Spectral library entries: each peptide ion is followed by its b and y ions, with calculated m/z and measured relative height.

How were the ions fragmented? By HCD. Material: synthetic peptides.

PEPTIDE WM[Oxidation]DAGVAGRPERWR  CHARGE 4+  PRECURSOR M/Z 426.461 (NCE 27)
m/z = 175.119, ab = 40, annotation = y1
m/z = 259.153, ab = 50, annotation = y3 2+
m/z = 343.190, ab = 40, annotation = y8 3+
m/z = 361.198, ab = 20, annotation = y2
m/z = 372.201, ab = 30, annotation = y5 2+
m/z = 376.212, ab = 40, annotation = y9 3+
m/z = 395.220, ab = 190, annotation = y10 3+
m/z = 418.899, ab = 650, annotation = y11 3+
m/z = 457.241, ab = 910, annotation = y12 3+
m/z = 478.762, ab = 90, annotation = y7 2+
m/z = 506.253, ab = 1000, annotation = y13 3+
m/z = 510.242, ab = 10, annotation = b13 3+
m/z = 514.281, ab = 370, annotation = y8 2+
m/z = 563.815, ab = 90, annotation = y9 2+
m/z = 592.326, ab = 490, annotation = y10 2+
m/z = 627.844, ab = 250, annotation = y11 2+
m/z = 685.358, ab = 130, annotation = y12 2+

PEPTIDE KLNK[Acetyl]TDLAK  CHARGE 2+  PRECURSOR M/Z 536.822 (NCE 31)
m/z = 147.113, ab = 630, annotation = y1
m/z = 218.150, ab = 397, annotation = y2
m/z = 242.186, ab = 123, annotation = b2
m/z = 331.234, ab = 411, annotation = y3
m/z = 371.708, ab = 41, annotation = b6 2+
m/z = 446.261, ab = 96, annotation = y4
m/z = 526.335, ab = 41, annotation = b4
m/z = 547.309, ab = 206, annotation = y5
m/z = 627.382, ab = 41, annotation = b5
m/z = 717.414, ab = 219, annotation = y6
m/z = 742.409, ab = 685, annotation = b6
m/z = 831.457, ab = 1000, annotation = y7
m/z = 855.493, ab = 370, annotation = b7
m/z = 926.531, ab = 411, annotation = b8
m/z = 944.541, ab = 987, annotation = y8

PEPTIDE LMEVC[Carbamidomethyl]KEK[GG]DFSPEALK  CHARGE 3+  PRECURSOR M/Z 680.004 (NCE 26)
m/z = 147.113, ab = 60, annotation = y1
m/z = 245.132, ab = 190, annotation = b2
m/z = 260.197, ab = 30, annotation = y2
m/z = 331.234, ab = 40, annotation = y3
m/z = 374.174, ab = 110, annotation = b3
m/z = 473.243, ab = 20, annotation = b4
m/z = 557.329, ab = 90, annotation = y5
m/z = 566.778, ab = 40, annotation = b8 2+
m/z = 574.801, ab = 30, annotation = y9 2+
m/z = 644.361, ab = 60, annotation = y6
m/z = 703.370, ab = 70, annotation = y11 2+
m/z = 783.385, ab = 340, annotation = y12 2+
m/z = 791.430, ab = 70, annotation = y7
m/z = 832.919, ab = 330, annotation = y13 2+
m/z = 890.411, ab = 30, annotation = b7
m/z = 897.441, ab = 1000, annotation = y14 2+
m/z = 906.457, ab = 80, annotation = y8
m/z = 962.961, ab = 260, annotation = y15 2+
m/z = 1277.637, ab = 30, annotation = y10

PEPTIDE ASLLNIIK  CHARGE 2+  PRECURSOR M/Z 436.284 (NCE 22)
m/z = 147.113, ab = 230, annotation = y1
m/z = 159.076, ab = 600, annotation = b2
m/z = 260.197, ab = 110, annotation = y2
m/z = 272.160, ab = 130, annotation = b3
m/z = 357.250, ab = 580, annotation = y6 2+
m/z = 373.281, ab = 50, annotation = y3
m/z = 385.245, ab = 40, annotation = b4
m/z = 400.766, ab = 190, annotation = y7 2+
m/z = 487.324, ab = 410, annotation = y4
m/z = 499.287, ab = 20, annotation = b5
m/z = 600.408, ab = 1000, annotation = y5
m/z = 612.372, ab = 60, annotation = b6
m/z = 713.492, ab = 970, annotation = y6
m/z = 725.456, ab = 20, annotation = b7
m/z = 800.524, ab = 310, annotation = y7

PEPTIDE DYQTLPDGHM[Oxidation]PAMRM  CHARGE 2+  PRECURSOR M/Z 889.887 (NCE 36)
m/z = 150.058, ab = 19, annotation = y1
m/z = 279.098, ab = 679, annotation = b2
m/z = 407.156, ab = 1000, annotation = b3
m/z = 445.196, ab = 38, annotation = y7 2+
m/z = 473.706, ab = 76, annotation = y8 2+
m/z = 508.204, ab = 962, annotation = b4
m/z = 531.220, ab = 38, annotation = y9 2+
m/z = 579.746, ab = 490, annotation = y10 2+
m/z = 605.290, ab = 76, annotation = y5
m/z = 621.288, ab = 943, annotation = b5
m/z = 636.288, ab = 151, annotation = y11 2+
m/z = 686.812, ab = 38, annotation = y12 2+
m/z = 752.325, ab = 302, annotation = y6
m/z = 832.373, ab = 38, annotation = y14 2+
m/z = 889.384, ab = 76, annotation = y7
m/z = 946.406, ab = 340, annotation = y8
m/z = 1027.448, ab = 94, annotation = b9
m/z = 1061.432, ab = 38, annotation = y9
m/z = 1158.485, ab = 792, annotation = y10
m/z = 1271.536, ab = 38, annotation = b11
m/z = 1372.617, ab = 38, annotation = y12

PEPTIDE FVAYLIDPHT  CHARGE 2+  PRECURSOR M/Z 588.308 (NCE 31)
m/z = 120.066, ab = 98, annotation = y1
m/z = 247.144, ab = 647, annotation = b2
m/z = 257.124, ab = 177, annotation = y2
m/z = 318.181, ab = 314, annotation = b3
m/z = 348.190, ab = 98, annotation = y6 2+
m/z = 354.177, ab = 1000, annotation = y3
m/z = 469.204, ab = 137, annotation = y4
m/z = 481.245, ab = 59, annotation = b4
m/z = 582.288, ab = 177, annotation = y5
m/z = 594.329, ab = 59, annotation = b5
m/z = 695.372, ab = 216, annotation = y6
m/z = 858.436, ab = 137, annotation = y7
m/z = 929.473, ab = 353, annotation = y8